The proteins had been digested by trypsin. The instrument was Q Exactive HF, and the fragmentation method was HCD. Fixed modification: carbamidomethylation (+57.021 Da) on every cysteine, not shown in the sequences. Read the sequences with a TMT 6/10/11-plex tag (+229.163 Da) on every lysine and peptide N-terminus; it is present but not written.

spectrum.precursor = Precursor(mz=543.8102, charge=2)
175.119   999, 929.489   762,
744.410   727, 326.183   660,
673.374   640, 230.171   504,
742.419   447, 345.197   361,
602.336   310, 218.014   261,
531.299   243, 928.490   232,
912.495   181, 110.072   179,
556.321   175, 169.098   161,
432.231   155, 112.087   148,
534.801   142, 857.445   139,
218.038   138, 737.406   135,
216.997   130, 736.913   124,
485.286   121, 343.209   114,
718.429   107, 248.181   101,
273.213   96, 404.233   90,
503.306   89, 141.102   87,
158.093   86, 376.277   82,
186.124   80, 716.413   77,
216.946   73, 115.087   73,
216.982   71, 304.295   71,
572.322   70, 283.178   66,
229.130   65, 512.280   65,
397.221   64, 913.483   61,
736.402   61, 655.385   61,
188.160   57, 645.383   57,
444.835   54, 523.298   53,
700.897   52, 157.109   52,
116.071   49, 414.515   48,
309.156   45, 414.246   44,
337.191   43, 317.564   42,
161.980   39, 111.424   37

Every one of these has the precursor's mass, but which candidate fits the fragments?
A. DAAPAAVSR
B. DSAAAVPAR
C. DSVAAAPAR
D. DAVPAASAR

C
Matches (b and y ions) = 4 for A, 8 for B, 14 for C and 5 for D.

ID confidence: confident, 99%
Ion assignments: 175.119 y1; 343.209 y3; 414.246 y4; 485.286 y5; 556.321 y6; 655.385 y7; 742.419 y8; 345.197 b1; 432.231 b2; 531.299 b3; 602.336 b4; 673.374 b5; 744.410 b6; 912.495 b8; 157.109 y1-H2O; 158.093 y1-NH3; 229.130 y2-NH3; 326.183 y3-NH3; 397.221 y4-NH3; 404.233 a2; 503.306 a3; 716.413 a6; 534.801 parent-H2O(2+); 141.102 AP-CO internal; 169.098 AP internal; 112.087 immonium R-NH3; 230.171 cleaved tag